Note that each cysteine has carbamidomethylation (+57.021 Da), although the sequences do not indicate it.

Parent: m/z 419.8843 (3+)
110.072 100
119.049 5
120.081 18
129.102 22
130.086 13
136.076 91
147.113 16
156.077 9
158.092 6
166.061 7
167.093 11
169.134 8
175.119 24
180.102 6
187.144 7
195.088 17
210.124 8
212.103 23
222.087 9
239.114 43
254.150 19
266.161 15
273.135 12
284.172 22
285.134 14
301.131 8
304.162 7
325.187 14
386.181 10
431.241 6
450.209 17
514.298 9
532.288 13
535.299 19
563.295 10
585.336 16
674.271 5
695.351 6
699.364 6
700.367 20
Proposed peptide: THPNLYTFHK
Est. probability: 0.99
Other contenders: n/a
Modifications: none
Formula: C59H84N16O15
Mass error: +0.7 ppm
Backbone bonds with an ion: 7 of 9
Annotation: 110.072 = imm H | 120.081 = imm F | 129.102 = y1-H2O | 130.086 = y1-NH3 | 136.076 = imm Y | 147.113 = y1 | 212.103 = int PN | 239.114 = b2 | 266.161 = y2-H2O | 284.172 = y2 | 285.134 = int FH | 325.187 = int PNL | 386.181 = int TFH | 431.241 = y3 | 450.209 = b4 | 532.288 = y4 | 535.299 = a5 | 563.295 = b5 | 695.351 = y5

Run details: Species in the dataset: Spodoptera frugiperda and Trichoplusia ni. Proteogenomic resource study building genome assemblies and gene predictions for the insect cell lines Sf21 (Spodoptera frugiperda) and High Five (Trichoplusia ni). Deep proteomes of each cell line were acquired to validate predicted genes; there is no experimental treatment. Conditions of this sample: strain: Sf21; material: cells; extract: tryptic peptides, high pH reversed-phase prefractionated; method: MaxQuant Andromeda peak list, HCD FTMS. Digestion of the proteins employed trypsin. Multiply charged fragments may be listed at their singly charged m/z, since the data were charge-deconvoluted.